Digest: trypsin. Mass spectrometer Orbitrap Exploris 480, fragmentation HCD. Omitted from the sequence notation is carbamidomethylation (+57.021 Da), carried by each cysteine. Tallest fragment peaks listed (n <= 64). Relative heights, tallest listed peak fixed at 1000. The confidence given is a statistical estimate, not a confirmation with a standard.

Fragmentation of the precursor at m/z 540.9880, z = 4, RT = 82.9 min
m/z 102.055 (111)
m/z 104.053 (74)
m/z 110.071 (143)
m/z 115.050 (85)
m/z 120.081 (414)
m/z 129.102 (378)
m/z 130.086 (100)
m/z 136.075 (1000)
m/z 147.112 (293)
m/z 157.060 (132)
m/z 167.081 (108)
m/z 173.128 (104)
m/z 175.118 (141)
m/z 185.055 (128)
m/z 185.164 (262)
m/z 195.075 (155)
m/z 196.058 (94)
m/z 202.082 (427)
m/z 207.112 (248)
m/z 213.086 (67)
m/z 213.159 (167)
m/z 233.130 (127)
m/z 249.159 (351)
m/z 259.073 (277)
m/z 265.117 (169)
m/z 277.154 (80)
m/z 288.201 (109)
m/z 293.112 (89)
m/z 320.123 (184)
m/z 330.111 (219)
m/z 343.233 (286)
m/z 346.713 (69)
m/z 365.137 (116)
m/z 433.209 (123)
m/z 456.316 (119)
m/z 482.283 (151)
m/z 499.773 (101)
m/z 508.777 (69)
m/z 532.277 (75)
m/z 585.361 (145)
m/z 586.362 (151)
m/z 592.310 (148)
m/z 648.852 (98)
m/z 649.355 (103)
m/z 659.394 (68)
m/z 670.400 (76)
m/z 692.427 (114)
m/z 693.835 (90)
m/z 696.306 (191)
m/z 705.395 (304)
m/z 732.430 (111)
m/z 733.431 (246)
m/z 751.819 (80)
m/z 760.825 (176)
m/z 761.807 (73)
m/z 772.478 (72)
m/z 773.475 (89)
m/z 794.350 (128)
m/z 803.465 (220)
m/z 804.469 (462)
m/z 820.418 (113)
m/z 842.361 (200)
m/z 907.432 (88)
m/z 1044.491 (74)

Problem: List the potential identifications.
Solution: SNYLYEESMHIYEHSMK, 0.99

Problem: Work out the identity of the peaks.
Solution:
147.112: y1
794.350: y6
907.432: y7
1044.491: y8
696.306: y11^2+
760.825: y12^2+
842.361: y13^2+
202.082: b2
129.102: y1-H2O
130.086: y1-NH3
751.819: y12-H2O^2+
185.055: b2-NH3
102.055: imm E
104.053: imm M
110.071: imm H
136.075: imm Y
Probably mixed in: EM[Oxidation]AFELPVK (2+), giving y3 343.233, y4 456.316, y5 585.361, y6 732.430, y7 803.465